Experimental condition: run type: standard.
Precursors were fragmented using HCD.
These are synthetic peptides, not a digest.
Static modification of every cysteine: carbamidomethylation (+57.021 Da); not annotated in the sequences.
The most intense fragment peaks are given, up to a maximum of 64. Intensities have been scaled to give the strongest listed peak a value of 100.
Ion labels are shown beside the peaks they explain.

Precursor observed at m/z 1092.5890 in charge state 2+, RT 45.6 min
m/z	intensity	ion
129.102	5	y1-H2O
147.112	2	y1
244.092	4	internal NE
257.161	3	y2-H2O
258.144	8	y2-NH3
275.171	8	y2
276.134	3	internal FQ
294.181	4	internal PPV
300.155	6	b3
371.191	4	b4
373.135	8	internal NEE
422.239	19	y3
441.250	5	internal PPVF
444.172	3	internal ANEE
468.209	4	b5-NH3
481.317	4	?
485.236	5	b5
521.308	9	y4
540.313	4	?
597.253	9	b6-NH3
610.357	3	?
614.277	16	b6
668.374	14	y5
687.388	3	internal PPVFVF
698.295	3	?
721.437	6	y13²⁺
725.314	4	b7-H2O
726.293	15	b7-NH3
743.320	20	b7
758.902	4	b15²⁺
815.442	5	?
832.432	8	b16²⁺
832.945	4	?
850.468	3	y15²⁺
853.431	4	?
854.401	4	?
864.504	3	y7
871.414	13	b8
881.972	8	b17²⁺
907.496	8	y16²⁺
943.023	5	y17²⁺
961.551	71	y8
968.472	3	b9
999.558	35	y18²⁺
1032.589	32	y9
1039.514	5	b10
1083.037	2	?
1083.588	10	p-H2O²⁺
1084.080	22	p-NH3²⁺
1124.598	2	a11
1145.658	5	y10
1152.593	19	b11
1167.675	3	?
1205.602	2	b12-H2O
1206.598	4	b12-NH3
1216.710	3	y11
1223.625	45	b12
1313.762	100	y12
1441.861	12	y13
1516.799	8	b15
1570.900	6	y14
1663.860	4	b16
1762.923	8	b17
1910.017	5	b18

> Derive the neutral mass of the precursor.
Multiplying (m/z − 1.00728) by 2 gives a neutral mass of 2183.163 Da.

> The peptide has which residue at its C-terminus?
K, lysine.

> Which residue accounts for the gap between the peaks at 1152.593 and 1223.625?
The interval measures 71.032 and matches alanine (A), residue mass 71.037.

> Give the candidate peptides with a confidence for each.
{"ADLANEEKPAIAPPVFVFQK": 0.99}

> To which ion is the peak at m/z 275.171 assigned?
m/z 275.171 represents y2, namely the last 2 residues (QK), charge 1+.

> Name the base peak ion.
The m/z 1313.762 peak is y12, meaning the last 12 residues (PAIAPPVFVFQK), charge 1+.